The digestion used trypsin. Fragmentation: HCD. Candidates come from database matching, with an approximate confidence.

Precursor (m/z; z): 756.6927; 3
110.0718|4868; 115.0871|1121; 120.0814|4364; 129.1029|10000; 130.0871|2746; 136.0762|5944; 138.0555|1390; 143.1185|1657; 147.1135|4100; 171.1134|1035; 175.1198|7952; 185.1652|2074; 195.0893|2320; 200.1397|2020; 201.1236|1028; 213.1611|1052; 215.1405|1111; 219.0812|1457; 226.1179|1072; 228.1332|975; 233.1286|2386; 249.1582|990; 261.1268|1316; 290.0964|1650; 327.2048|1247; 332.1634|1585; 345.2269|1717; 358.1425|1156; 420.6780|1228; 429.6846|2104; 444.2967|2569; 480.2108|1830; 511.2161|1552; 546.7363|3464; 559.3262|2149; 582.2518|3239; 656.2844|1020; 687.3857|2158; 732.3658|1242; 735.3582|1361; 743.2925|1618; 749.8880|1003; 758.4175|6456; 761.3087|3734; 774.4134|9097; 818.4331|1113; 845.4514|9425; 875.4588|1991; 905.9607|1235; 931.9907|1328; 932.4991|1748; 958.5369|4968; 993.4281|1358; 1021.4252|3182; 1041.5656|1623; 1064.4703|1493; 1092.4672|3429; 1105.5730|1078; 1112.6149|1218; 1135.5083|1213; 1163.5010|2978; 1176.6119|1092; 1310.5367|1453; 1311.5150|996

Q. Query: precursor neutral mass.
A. Using (m/z − 1.00728) × 3, the mass is 2267.056 Da.

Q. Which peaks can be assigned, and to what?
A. 175.1198 is y1 +R; 345.2269 is y3 +AV; 444.2967 is y4 +V; 559.3262 is y5 +D; 687.3857 is y6 +Q; 774.4134 is y7 +S; 845.4514 is y8 +A; 958.5369 is y9 +L; 1105.5730 is y10 +M[+15.9949]; 1176.6119 is y11 +A; 761.3087 is b7; 429.6846 is b8^2 +P; 1021.4252 is b9 +Y; 511.2161 is b9^2; 1092.4672 is b10 +A; 546.7363 is b10^2; 1163.5010 is b11 +A; 582.2518 is b11^2; 1310.5367 is b12 +M[+15.9949]; 1112.6149 is y11-CH4SO; 743.2925 is b7-H2O; 420.6780 is b8-H2O^2; 993.4281 is a9; 1064.4703 is a10; 1135.5083 is a11; 735.3582 is p-CH4SO^3; 143.1185 is int VA-CO; 171.1134 is int VA; 219.0812 is int AM[+15.9949]; 233.1286 is int PY-CO; 261.1268 is int PY; 332.1634 is int PYA; 136.0762 is Imm-Y

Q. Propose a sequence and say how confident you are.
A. ADRDESSPYAAM[+15.9949]LASQDVAVR
P(correct): 0.99

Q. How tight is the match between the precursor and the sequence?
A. Calculated m/z 756.6902 implies an error of +3.3 ppm.

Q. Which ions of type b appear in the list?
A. b7, b8, b9, b10, b11 and b12.